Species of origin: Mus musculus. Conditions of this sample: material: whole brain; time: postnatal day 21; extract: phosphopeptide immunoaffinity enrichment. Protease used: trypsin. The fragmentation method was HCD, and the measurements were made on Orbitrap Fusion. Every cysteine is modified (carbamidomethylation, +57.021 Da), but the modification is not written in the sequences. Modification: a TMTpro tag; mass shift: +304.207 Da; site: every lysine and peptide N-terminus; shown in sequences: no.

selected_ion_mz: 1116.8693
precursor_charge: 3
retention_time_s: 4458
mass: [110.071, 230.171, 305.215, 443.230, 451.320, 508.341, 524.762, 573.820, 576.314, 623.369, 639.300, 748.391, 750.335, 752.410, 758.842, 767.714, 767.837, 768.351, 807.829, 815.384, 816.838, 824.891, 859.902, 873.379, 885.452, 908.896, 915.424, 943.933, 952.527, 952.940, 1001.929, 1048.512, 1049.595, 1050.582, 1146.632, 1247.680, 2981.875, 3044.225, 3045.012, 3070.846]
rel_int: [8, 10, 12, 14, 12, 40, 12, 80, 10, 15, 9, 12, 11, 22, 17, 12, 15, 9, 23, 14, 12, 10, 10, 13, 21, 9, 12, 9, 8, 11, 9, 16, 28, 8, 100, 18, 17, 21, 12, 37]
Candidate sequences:
1) NSGANHYSS[Phospho]DSQLAEGVTPPTVEDGK, uncertain
2) NSGANHYS[Phospho]SDSQLAEGVTPPTVEDGK, outside chance
3) NSGANHYSSDS[Phospho]QLAEGVTPPTVEDGK, outside chance
Too few site-determining ions to place the modification firmly.
From protein: Ankyrin repeat domain-containing protein 34B (Ankrd34b, Q3UUF8)
Position in protein: 359-384
Observed mass: 3347.586 Da
Peak labels (best match): 1146.632 (y8), 573.820 (y8(2+)), 508.341 (y2), 807.829 (b12-H2O(2+)), 752.410 (y4), 885.452 (b6), 1247.680 (y9), 1048.512 (b7), 623.369 (y3), 443.230 (b6(2+)), 873.379 (b13(2+)), 305.215 (cleaved tag), 451.320 (y1), 816.838 (b12(2+)), 748.391 (b5), 524.762 (b7(2+)), 952.940 (b16-H3PO4(2+)), 859.902 (b14-H3PO4(2+)), 1001.929 (b16(2+)), 639.300 (PPTVED internal), 908.896 (b14(2+)), 110.071 (imm(H)), 952.527 (y6)